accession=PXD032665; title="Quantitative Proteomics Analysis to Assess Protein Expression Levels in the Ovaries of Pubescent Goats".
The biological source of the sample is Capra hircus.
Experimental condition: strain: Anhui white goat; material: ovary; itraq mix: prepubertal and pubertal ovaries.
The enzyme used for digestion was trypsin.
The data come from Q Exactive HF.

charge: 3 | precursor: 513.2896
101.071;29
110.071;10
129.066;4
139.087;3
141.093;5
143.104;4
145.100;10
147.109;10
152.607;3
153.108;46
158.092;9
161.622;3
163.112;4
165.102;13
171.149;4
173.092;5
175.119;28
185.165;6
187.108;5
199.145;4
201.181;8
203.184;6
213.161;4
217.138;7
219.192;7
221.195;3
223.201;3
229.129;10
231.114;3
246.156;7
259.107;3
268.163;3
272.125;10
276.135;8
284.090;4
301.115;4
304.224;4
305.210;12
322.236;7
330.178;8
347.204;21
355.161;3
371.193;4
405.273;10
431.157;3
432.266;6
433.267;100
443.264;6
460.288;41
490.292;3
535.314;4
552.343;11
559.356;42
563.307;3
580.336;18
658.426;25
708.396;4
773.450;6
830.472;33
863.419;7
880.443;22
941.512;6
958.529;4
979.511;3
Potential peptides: {"[+304.2054]-QFQGDVVLTAR": 0.99}
PTMs: an iTRAQ 8-plex tag on the N-terminus | Explained intensity: 74% | Bonds covered: 10 of 10 | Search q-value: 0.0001 | Measured neutral mass: 1536.847 Da | Order taken from the database: none
Identified fragments: 101.071 [immonium Q], 158.092 [y1-17], 165.102 [y3-18(2+)], 171.149 [internal VV-28], 173.092 [internal TA], 175.119 [y1], 185.165 [internal VL-28], 199.145 [internal VV], 213.161 [internal VL], 229.129 [y2-17], 246.156 [y2], 272.125 [internal GDV], 276.135 [internal FQ], 301.115 [internal QGD], 305.210 [intact tag], 330.178 [y3-17], 347.204 [y3], 371.193 [internal GDVV], 405.273 [a1], 433.267 [b1], 443.264 [y4-17], 460.288 [y4], 552.343 [a2], 559.356 [y5], 563.307 [b2-17], 580.336 [b2], 658.426 [y6], 708.396 [b3], 773.450 [y7], 830.472 [y8], 863.419 [b5-17], 880.443 [b5], 941.512 [y9-17], 958.529 [y9], 979.511 [b6]